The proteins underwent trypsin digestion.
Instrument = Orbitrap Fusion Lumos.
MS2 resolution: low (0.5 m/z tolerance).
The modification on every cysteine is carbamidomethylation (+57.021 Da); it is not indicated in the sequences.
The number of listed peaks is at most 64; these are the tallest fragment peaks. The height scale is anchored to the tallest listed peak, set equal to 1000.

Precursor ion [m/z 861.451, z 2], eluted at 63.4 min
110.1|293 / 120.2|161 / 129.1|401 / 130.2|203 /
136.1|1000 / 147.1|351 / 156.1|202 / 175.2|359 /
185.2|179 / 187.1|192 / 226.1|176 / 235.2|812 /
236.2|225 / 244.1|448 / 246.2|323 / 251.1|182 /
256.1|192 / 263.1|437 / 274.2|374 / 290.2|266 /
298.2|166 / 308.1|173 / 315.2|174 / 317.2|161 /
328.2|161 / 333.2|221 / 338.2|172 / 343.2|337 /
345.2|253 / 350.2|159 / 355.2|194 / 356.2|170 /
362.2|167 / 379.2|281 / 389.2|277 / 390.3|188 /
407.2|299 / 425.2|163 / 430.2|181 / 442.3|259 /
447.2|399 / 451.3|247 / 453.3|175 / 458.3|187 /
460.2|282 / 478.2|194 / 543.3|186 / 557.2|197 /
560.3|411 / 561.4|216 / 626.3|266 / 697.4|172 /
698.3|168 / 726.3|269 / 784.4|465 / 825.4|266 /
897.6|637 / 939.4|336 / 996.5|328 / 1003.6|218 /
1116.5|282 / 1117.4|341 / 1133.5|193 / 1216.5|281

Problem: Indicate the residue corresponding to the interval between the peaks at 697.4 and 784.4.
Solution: The observed gap, 87.0, agrees with the residue mass of serine (S), 87.0.

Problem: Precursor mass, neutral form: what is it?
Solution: The m/z less the proton mass (1.00728), all multiplied by 2, is 1720.887 Da.

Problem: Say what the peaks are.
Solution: 110.1 H immonium | 175.2 y1 | 246.2 a2 | 256.1 b2-18 or y2-18 | 274.2 y2 or b2 | 328.2 y3-17 | 345.2 y3 or a3 | 355.2 b3-18 | 442.3 y4 | 460.2 b4 | 626.3 y6 | 697.4 y7 | 726.3 b6 | 784.4 y8 | 825.4 b7 | 897.6 y9 | 996.5 y10

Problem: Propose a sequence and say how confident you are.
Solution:
1) SWVSEHVLSAPSPAVR: 0.90
2) SWVSEHVLSAPSPVAR: 0.05
These differ by one swap of neighbours.

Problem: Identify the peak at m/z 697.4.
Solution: m/z 697.4 is y7: the last 7 residues (APSPAVR), charge 1+.

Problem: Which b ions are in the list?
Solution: b4, b6 and b7.

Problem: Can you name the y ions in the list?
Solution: y1, y4, y6, y7, y8, y9 and y10.